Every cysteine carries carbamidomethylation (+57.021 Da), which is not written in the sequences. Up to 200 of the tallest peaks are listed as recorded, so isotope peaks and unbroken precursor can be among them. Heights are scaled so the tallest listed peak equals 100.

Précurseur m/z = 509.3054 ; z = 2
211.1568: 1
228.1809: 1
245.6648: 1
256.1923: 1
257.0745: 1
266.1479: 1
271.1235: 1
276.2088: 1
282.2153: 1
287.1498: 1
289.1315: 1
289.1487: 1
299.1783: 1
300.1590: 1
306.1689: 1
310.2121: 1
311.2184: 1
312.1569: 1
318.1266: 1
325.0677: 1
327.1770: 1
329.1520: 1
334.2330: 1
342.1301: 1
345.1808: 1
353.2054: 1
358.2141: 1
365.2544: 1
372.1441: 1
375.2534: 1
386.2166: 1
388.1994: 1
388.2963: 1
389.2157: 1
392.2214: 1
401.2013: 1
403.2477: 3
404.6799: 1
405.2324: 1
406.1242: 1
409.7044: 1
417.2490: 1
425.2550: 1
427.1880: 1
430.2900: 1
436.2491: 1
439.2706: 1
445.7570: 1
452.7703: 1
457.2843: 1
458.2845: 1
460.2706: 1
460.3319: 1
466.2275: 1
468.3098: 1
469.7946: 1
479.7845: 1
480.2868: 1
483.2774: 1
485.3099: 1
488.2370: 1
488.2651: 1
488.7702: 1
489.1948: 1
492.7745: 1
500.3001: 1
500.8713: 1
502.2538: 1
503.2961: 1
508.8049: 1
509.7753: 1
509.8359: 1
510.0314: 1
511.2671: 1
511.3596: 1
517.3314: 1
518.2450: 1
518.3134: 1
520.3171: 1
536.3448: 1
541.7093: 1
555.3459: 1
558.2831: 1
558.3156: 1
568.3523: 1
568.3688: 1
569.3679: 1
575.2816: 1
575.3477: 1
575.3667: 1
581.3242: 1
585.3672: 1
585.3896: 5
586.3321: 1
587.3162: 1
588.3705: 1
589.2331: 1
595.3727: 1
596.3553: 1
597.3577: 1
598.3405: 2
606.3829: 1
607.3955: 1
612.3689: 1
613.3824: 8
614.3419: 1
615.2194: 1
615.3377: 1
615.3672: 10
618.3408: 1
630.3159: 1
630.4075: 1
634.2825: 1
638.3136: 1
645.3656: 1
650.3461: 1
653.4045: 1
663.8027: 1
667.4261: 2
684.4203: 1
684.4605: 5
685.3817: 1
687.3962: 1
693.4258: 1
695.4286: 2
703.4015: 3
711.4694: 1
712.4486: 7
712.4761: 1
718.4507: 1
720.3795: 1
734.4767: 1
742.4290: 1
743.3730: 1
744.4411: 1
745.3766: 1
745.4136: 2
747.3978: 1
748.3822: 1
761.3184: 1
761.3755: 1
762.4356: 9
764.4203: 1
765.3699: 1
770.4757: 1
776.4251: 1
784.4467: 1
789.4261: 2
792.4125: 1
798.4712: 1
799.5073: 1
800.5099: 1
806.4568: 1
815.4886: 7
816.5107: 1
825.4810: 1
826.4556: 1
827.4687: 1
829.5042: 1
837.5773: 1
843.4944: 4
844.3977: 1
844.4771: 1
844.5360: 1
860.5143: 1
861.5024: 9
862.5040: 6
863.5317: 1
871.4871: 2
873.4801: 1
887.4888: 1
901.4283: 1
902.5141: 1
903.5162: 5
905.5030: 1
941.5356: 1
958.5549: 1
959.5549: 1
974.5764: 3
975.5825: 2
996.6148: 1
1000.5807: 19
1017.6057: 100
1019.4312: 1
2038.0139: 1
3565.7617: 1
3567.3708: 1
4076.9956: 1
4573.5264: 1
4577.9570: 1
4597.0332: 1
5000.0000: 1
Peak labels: 1017.6057 p; 615.3672 y5; 762.4356 y6; 861.5024 y7; 613.3824 b5; 712.4486 b6; 862.5040 y7 isotope; 585.3896 a5; 684.4605 a6; 843.4944 b7; 403.2477 b3; 598.3405 y5-NH3; 745.4136 y6-NH3; 695.4286 b6-NH3; 289.1315 y2-NH3; 518.3134 y4; 844.4771 y7-NH3; 595.3727 b5-H2O; 596.3553 b5-NH3; 358.2141 int. FPL; 375.2534 a3; 386.2166 b3-NH3; 500.3001 b4; 310.2121 int. PLV; 825.4810 b7-H2O; 483.2774 b4-NH3; 405.2324 y3; 457.2843 int. VFPL; 388.1994 y3-NH3; 228.1809 a2
Putative IDs:
- RVFPLVMR - secure, 99%
Elemental formula: C47H80N14O9S
Calculated monoisotopic mass: 1016.5953 Da
Mass error: +0.9 ppm
Bond coverage: 7 of 7
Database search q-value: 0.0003
Neutral mass: 1016.596 Da

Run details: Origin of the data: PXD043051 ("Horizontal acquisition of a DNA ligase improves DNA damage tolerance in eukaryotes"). The sample is from Adineta vaga. Experimental condition: material: whole animal soluble protein extract. The proteins underwent trypsin digestion. Instrument = timsTOF Pro.